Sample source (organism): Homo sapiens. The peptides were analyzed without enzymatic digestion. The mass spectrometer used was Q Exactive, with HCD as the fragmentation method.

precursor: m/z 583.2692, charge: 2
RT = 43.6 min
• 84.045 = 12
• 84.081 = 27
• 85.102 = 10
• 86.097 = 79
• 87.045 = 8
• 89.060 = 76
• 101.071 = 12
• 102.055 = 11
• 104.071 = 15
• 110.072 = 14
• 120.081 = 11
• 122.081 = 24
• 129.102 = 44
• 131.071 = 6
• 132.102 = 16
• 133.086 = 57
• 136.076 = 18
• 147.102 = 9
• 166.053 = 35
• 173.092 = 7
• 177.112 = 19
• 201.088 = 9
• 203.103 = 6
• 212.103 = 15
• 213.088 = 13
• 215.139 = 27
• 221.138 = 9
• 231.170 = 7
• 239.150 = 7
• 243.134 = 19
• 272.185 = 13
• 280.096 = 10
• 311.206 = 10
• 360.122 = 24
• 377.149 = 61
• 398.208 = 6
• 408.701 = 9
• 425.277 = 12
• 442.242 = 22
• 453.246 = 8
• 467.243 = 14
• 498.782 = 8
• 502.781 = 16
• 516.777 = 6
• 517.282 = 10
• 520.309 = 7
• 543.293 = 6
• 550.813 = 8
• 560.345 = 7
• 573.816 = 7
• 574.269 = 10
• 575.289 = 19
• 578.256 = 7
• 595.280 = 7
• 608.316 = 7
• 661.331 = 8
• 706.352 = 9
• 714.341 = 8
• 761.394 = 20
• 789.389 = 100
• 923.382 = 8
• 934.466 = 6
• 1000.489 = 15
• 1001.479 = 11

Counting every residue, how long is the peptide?
9 amino acid residues.

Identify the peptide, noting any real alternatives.
LEDRFQPNM[+15.9949]
Match confidence: firm, 99%

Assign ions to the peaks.
b6	789.389
L/I immonium	86.097
y3	377.149
y1	166.053
a2	215.139
y3-NH3	360.122
a6	761.394
b2	243.134
b8	1000.489
E-H2O immonium	84.045
Q immonium	101.071
E immonium	102.055
F immonium	120.081
prec-H2O^2	574.269
y2	280.096
b5	661.331

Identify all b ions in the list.
b2, b5, b6 and b8.